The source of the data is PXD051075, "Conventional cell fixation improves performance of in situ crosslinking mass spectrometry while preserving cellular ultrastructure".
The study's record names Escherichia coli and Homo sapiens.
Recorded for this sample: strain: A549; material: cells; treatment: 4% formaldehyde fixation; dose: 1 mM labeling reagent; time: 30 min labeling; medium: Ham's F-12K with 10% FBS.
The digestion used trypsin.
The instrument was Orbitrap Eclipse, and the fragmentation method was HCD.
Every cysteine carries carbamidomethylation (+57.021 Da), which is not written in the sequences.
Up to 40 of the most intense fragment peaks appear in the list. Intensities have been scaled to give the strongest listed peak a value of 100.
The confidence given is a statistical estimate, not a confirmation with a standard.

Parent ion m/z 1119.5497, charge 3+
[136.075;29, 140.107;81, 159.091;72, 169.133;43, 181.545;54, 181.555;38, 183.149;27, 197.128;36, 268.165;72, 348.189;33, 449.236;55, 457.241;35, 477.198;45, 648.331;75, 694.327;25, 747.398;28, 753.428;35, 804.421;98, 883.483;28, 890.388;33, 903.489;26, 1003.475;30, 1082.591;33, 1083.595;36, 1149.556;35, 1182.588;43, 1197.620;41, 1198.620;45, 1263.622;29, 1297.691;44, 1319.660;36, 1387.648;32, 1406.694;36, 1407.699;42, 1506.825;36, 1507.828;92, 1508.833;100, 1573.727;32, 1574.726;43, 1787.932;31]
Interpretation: TGNK(+56.03)YNVYPTYDFACPIVDSIEGVTHALR [0.40]
Fragment annotation:
[136.075;29 "imm(Y)", 140.107;81 "unassigned", 159.091;72 "unassigned", 169.133;43 "unassigned", 181.545;54 "unassigned", 181.555;38 "unassigned", 183.149;27 "unassigned", 197.128;36 "unassigned", 268.165;72 "unassigned", 348.189;33 "unassigned", 449.236;55 "unassigned", 457.241;35 "b4", 477.198;45 "unassigned", 648.331;75 "unassigned", 694.327;25 "unassigned", 747.398;28 "unassigned", 753.428;35 "y7", 804.421;98 "unassigned", 883.483;28 "unassigned", 890.388;33 "unassigned", 903.489;26 "unassigned", 1003.475;30 "unassigned", 1082.591;33 "y10", 1083.595;36 "y10 13C", 1149.556;35 "unassigned", 1182.588;43 "unassigned", 1197.620;41 "y11", 1198.620;45 "y11 13C", 1263.622;29 "unassigned", 1297.691;44 "unassigned", 1319.660;36 "unassigned", 1387.648;32 "unassigned", 1406.694;36 "unassigned", 1407.699;42 "unassigned", 1506.825;36 "y14", 1507.828;92 "unassigned", 1508.833;100 "unassigned", 1573.727;32 "unassigned", 1574.726;43 "unassigned", 1787.932;31 "unassigned"]